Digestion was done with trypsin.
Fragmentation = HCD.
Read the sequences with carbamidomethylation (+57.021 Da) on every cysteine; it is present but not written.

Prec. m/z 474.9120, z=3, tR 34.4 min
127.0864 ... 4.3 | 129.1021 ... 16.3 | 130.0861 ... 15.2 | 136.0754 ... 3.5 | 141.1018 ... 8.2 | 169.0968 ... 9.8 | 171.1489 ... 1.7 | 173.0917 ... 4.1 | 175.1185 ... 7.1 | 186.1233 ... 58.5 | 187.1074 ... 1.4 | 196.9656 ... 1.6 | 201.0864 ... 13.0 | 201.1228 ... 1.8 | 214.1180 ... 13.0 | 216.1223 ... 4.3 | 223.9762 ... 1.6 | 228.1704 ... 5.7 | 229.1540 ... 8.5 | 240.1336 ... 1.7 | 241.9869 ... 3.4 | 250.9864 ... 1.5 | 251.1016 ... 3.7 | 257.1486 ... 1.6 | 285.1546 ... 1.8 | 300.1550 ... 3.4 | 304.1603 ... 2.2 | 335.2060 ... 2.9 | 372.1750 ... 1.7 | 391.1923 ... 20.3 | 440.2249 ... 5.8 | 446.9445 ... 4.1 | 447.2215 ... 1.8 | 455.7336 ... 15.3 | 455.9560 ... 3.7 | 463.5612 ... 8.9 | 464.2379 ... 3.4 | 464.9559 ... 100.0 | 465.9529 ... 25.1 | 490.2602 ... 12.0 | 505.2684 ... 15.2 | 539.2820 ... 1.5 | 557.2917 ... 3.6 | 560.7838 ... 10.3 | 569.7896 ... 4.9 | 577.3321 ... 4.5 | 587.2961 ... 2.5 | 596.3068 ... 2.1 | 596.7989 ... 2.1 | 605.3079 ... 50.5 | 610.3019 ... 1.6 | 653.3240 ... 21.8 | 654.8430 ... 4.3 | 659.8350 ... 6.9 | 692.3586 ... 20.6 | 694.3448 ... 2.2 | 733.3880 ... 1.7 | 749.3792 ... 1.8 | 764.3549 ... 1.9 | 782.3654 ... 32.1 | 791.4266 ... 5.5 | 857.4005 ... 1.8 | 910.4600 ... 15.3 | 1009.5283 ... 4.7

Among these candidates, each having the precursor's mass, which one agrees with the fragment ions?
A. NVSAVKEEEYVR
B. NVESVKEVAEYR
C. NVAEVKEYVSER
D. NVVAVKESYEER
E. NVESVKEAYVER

Answer C: NVAEVKEYVSER. Matches among the b and y ions: 4 for A, 4 for B, 15 for C, 5 for D and 5 for E.

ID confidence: near certain
Ion assignments: 136.08 [imm. Y], 169.10 [VS-H2O internal], 173.09 [AE-CO internal], 175.12 [y1], 186.12 [a2], 187.11 [VS internal], 201.09 [AE internal], 214.12 [b2], 228.17 [VK internal], 285.15 [b3], 300.16 [VAE internal], 304.16 [y2], 391.19 [y3], 447.22 [y7-NH3++], 455.73 [y7++], 490.26 [y4], 505.27 [y8++], 560.78 [y9-H2O++], 569.79 [y9++], 596.31 [y10-H2O++], 596.80 [y10-NH3++], 605.31 [y10++], 653.32 [y5], 654.84 [y11++], 764.35 [y6-H2O], 782.37 [y6], 910.46 [y7], 1009.53 [y8]